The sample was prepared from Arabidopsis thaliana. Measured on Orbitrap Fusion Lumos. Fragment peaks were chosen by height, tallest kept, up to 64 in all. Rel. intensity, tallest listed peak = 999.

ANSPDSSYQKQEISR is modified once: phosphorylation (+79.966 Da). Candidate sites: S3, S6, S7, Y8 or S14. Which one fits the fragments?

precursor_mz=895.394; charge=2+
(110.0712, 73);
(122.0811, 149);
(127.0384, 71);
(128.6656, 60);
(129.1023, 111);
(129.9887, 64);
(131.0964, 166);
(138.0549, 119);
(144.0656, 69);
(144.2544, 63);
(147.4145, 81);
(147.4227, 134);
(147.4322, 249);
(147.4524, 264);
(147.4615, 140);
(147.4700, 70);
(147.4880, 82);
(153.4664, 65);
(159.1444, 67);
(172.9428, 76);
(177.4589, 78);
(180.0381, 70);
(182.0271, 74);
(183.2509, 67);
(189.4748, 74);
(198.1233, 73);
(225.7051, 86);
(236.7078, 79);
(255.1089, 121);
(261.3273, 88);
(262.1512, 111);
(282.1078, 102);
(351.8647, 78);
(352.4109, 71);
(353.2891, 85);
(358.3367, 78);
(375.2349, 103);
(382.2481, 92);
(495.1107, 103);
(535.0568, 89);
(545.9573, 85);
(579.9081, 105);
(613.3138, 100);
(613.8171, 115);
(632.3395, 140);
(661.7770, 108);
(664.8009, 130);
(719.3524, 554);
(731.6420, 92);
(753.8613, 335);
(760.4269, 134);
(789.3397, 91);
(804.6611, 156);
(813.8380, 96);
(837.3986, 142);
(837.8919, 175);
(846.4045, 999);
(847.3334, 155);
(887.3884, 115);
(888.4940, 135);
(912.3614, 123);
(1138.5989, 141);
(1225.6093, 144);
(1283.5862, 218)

Ion evidence (y(10)++ at 613.3138, y(12)++ at 719.3524 and y(10) at 1225.6093) fits S3, not S6. The ions y(12)++ at 719.3524, y(9) at 1138.5989 and y(10) at 1225.6093 fit S3 and not S7. Putting the modification on S3 matches y(12)++ at 719.3524, y(9) at 1138.5989 and y(10) at 1225.6093; putting it on Y8 does not. The modification is on S3: ANS[+79.9663]PDSSYQKQEISR.

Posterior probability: 0.99
Interpreted peaks:
262.1512 y(2) +SR
375.2349 y(3) +I
632.3395 y(5) +QE
760.4269 y(6) +K
888.4940 y(7) +Q
1138.5989 y(9) +SY
1225.6093 y(10) +S
613.3138 y(10)++
719.3524 y(12)++ +PD
753.8613 y(13)-H3PO4++
255.1089 b(3)-H3PO4
846.4045 p-H3PO4++
613.8171 y(10)++ M+1